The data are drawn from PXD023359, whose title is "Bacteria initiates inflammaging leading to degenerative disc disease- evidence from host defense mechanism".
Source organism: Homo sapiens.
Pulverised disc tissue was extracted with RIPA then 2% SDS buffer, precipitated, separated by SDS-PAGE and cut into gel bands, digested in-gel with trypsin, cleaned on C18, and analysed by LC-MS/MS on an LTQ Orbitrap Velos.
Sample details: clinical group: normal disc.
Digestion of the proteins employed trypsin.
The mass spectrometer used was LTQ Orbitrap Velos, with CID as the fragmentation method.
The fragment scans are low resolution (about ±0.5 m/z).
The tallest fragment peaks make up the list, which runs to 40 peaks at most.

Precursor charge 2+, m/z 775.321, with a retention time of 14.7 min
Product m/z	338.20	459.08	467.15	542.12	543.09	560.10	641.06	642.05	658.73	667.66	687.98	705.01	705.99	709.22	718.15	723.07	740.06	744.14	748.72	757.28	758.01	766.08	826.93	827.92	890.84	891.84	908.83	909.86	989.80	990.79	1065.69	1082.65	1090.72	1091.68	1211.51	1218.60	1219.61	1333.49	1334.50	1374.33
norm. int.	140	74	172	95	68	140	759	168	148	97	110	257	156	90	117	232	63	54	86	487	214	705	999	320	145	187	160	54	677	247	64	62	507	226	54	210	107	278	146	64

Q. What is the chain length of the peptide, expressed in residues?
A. The peptide is 11 residues long.

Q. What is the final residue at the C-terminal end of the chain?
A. Arginine, R.

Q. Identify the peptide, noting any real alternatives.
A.
* NTDQTYWC[Propionamide]EYR 0.99

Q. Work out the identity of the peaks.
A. 338.20 is y2, 467.15 is y3, 641.06 is y4, 826.93 is y5, 667.66 is y9^2, 718.15 is y10^2, 459.08 is b4, 560.10 is b5, 723.07 is b6, 658.73 is y9-H2O^2, 709.22 is y10-H2O^2, 542.12 is b5-H2O, 766.08 is precursor-H2O^2, 642.05 is y4 iso1, 827.92 is y5 iso1

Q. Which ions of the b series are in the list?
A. b4, b5 and b6.

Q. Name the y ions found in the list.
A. y2, y3, y4, y5, y9 and y10.

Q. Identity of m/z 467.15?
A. Ion y3 is the peak at m/z 467.15: the last 3 residues (EYR), charge 1+.